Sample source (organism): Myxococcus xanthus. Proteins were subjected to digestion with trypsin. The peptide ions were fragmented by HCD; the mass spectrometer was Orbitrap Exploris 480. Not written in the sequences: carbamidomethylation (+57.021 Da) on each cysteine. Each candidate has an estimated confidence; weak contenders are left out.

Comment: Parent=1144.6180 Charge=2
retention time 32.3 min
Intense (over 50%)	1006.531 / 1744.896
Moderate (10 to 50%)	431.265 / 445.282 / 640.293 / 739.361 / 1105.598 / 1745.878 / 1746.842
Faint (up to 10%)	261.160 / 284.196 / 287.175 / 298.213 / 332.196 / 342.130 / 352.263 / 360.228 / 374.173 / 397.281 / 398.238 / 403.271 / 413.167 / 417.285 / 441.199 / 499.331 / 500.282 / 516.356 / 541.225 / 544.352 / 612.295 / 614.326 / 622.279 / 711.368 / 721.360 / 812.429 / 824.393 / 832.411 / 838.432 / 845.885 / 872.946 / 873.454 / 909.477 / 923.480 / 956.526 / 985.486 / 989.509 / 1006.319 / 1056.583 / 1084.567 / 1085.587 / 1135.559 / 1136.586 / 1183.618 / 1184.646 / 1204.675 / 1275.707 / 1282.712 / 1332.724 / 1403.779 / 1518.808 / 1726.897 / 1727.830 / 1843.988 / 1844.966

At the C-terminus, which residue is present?
R = arginine.

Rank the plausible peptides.
LALFVPEDAGAVVPPPTNPVER
Probability correct: 0.99
Close rivals: none in contention

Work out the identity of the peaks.
500.282 = y4+ | 614.326 = y5+ | 812.429 = y7+ | 909.477 = y8+ | 1006.531 = y9+ | 1105.598 = y10+ | 1204.675 = y11+ | 1275.707 = y12+ | 1332.724 = y13+ | 1403.779 = y14+ | 1518.808 = y15+ | 1744.896 = y17+ | 872.946 = y17++ | 298.213 = b3+ | 445.282 = b4+ | 544.352 = b5+ | 956.526 = b9+ | 1084.567 = b11+ | 1183.618 = b12+ | 1282.712 = b13+ | 989.509 = y9-NH3+ | 1726.897 = y17-H2O+ | 417.285 = a4+ | 516.356 = a5+ | 261.160 = internal LF | 332.196 = internal ALF | 342.130 = internal PED | 360.228 = internal LFV | 413.167 = internal PEDA | 431.265 = internal ALFV | 441.199 = internal VPED | 541.225 = internal PEDAGA | 873.454 = y17++ isotope

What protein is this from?
Terpene synthase (MXAN_6247, Q1CYZ7), residues 497 to 518.

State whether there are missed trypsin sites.
There are none.